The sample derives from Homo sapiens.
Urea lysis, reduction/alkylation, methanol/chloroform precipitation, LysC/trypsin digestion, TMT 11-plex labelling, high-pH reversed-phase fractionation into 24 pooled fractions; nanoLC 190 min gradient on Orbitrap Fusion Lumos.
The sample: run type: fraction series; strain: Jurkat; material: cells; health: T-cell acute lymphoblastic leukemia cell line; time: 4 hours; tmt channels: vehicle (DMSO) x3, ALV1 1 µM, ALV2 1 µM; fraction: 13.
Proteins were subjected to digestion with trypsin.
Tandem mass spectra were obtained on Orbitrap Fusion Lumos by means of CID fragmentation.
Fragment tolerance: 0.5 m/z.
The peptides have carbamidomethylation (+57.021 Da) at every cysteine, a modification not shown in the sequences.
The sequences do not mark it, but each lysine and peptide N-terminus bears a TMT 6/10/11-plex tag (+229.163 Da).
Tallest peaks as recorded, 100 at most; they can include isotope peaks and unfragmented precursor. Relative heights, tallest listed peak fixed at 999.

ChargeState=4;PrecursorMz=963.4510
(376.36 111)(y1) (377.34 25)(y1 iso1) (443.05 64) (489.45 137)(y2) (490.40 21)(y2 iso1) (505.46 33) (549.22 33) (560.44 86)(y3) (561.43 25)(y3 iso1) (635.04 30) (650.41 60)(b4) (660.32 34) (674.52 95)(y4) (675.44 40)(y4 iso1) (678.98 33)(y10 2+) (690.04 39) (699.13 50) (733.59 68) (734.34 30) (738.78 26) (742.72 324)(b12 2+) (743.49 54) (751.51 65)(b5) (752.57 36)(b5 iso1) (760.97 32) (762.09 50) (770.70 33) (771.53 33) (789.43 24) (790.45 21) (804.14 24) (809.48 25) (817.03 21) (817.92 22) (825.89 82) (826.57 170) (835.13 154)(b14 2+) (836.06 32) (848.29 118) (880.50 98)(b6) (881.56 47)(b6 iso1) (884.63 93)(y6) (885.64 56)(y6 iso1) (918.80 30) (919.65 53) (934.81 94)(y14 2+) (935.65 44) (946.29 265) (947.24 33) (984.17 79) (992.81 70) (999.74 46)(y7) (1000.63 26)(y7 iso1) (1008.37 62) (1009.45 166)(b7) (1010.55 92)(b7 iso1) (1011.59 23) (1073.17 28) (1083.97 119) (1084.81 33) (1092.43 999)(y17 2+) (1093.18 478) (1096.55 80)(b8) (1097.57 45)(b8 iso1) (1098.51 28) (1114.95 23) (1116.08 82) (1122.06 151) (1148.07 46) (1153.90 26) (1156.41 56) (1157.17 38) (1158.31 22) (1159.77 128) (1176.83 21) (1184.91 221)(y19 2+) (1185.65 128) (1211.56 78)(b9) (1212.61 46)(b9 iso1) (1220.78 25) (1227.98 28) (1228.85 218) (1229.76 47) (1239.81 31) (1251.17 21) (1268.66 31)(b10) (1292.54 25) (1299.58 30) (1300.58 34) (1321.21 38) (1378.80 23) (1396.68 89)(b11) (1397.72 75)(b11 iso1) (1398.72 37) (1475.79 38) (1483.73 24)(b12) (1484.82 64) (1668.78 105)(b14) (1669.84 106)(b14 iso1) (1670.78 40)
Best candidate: GSFETEESDGQSGQPAFCTSYQNDDPLNALK
Est. probability: 0.99
Could also be: none
Molecular formula: C158[13C]8H250N40[15N]2O61S
Error: +1.8 ppm
Share of listed intensity explained: 49%
Backbone bonds with an ion: 18 of 30
Protein: Protein NPAT (NPAT, Q14207)
Residues: 370-400
Observed mass: 3849.775 Da